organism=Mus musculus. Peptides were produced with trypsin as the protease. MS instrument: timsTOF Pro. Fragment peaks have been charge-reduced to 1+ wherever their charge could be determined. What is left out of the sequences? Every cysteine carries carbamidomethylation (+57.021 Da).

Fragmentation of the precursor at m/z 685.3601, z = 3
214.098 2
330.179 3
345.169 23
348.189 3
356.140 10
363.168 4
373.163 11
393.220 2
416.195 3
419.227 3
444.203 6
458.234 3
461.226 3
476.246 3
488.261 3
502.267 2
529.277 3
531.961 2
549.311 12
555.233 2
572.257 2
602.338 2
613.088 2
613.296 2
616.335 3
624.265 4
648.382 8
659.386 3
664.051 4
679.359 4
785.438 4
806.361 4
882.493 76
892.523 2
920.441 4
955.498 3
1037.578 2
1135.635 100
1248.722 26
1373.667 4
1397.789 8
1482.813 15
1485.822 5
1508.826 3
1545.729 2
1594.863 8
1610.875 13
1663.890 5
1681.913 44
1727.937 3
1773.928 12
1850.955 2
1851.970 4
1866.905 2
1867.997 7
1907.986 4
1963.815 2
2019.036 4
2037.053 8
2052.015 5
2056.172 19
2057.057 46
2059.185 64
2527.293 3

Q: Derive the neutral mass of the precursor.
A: Taking the proton mass 1.00728 off the m/z and then multiplying by 3 gives 2053.058 Da.

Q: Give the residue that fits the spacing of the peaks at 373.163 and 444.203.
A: gap=71.040; residue=alanine (A); residue mass=71.037

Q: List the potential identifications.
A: WWAQSFLPGVPHVVAGFR
Estimated probability: 99%

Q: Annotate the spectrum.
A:
y5 549.311
y6 648.382
y7 785.438
y7++ 393.220
y8 882.493
y11 1135.635
y12 1248.722
y14 1482.813
y15 1610.875
y16 1681.913
y17 1867.997
b2 373.163
b3 444.203
b4 572.257
b6 806.361
y16-H2O 1663.890
y17-NH3 1850.955
b4-NH3 555.233
a2 345.169
parent-H2O+++ 679.359
int(SFL-H2O) 330.179
int(SFL) 348.189
int(QSF) 363.168
int(QSFL) 476.246
int(PGVPH) 488.261
y17-NH3 iso1 1851.970

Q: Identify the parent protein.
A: Decapping and exoribonuclease protein (Dxo, O70348), residues 277 to 294.